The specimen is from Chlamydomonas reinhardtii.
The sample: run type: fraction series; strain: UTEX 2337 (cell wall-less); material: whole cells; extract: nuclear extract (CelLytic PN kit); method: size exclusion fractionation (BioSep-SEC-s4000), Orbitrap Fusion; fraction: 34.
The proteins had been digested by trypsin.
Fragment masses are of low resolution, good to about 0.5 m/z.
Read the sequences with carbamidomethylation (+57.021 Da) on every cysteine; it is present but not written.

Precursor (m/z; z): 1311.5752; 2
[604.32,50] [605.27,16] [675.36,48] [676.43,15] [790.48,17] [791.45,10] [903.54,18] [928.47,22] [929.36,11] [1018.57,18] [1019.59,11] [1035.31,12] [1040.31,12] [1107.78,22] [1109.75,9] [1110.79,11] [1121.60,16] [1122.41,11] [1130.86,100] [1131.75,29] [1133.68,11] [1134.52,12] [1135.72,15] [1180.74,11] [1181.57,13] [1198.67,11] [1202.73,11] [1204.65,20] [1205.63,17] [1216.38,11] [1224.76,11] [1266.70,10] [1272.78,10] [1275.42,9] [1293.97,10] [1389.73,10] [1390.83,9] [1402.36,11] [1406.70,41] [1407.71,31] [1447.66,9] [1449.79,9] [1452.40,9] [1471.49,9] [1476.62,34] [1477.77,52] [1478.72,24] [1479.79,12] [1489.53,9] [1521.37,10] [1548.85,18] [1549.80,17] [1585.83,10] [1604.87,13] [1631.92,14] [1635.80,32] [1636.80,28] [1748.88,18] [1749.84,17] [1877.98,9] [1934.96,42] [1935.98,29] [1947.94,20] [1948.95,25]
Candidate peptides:
1) SSSTPEVGELSAASDADDLDAPSTSGR (prob. 99%)
Chemical formula: C104H168N30O49 | Precursor mass error: -8.3 ppm | From protein: tRNA/rRNA methyltransferase SpoU type domain-containing protein (CHLRE_07g352300v5, A0A2K3DLD9) | Measured neutral mass: 2621.136 Da | Termini: one end was not made by the enzyme | Residues whose order the peaks leave open: S3-T4, P5-V7, S14-D15, P22-R27
Peak annotations: 604.32 [y6], 675.36 [y7 +A], 790.48 [y8 +D], 903.54 [y9 +L], 1018.57 [y10 +D], 1133.68 [y11 +D], 1204.65 [y12 +A], 1406.70 [y14 +SD], 1477.77 [y15 +A], 1548.85 [y16 +A], 1635.80 [y17 +S], 1748.88 [y18 +L], 1877.98 [y19 +E], 1934.96 [y20 +G], 1130.86 [y23^2+ +PEV], 1224.76 [y25^2+ +ST], 1604.87 [b17], 1947.94 [b20 +DLD], 1198.67 [b13-H2O], 605.27 [y6 iso1], 676.43 [y7 iso1], 791.45 [y8 iso1], 1019.59 [y10 iso1], 1205.63 [y12 iso1], 1407.71 [y14 iso1], 1478.72 [y15 iso1], 1549.80 [y16 iso1], 1636.80 [y17 iso1], 1749.84 [y18 iso1], 1935.98 [y20 iso1], 1948.95 [b20 iso1]